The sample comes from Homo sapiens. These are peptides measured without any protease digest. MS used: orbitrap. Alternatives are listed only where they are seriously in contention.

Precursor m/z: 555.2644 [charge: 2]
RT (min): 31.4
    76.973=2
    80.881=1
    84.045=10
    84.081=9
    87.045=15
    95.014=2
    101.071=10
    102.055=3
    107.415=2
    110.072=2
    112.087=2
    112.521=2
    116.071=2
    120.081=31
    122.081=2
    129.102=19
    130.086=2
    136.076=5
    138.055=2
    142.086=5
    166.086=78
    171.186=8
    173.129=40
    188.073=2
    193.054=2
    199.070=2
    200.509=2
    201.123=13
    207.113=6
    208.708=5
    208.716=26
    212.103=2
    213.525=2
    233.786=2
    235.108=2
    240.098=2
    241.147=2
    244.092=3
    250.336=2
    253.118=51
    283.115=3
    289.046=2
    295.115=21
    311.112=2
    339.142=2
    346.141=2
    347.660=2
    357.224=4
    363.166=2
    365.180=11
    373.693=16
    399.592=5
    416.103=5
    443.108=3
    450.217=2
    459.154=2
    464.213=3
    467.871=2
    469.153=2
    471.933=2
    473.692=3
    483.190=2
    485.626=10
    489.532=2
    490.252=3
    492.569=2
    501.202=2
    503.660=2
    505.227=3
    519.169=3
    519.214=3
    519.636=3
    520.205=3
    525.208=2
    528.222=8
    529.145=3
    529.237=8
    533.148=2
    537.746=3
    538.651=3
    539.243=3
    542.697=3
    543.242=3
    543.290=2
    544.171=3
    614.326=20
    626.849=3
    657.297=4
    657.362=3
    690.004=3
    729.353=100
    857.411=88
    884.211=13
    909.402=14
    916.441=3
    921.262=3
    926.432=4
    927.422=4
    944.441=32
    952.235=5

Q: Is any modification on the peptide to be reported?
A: The answer is no.

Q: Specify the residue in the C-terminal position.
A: Phenylalanine, symbol F.

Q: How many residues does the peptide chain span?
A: Residue count: 9.

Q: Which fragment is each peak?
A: 166.086 [y1] | 253.118 [y2] | 909.402 [y7] | 201.123 [b2] | 357.224 [b3] | 614.326 [b5] | 729.353 [b6] | 365.180 [b6^2+] | 857.411 [b7] | 944.441 [b8] | 235.108 [y2-H2O] | 363.166 [y3-H2O] | 926.432 [b8-H2O] | 927.422 [b8-NH3] | 464.213 [b8-NH3^2+] | 173.129 [a2] | 244.092 [internal QD] | 529.237 [internal REQD] | 84.045 [imm. E-H2O] | 101.071 [imm. Q] | 102.055 [imm. E] | 112.087 [imm. R-NH3] | 120.081 [imm. F]

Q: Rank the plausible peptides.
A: TVREQDQSF (confidence 0.99)

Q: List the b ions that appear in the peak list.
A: b2, b3, b5, b6, b7 and b8.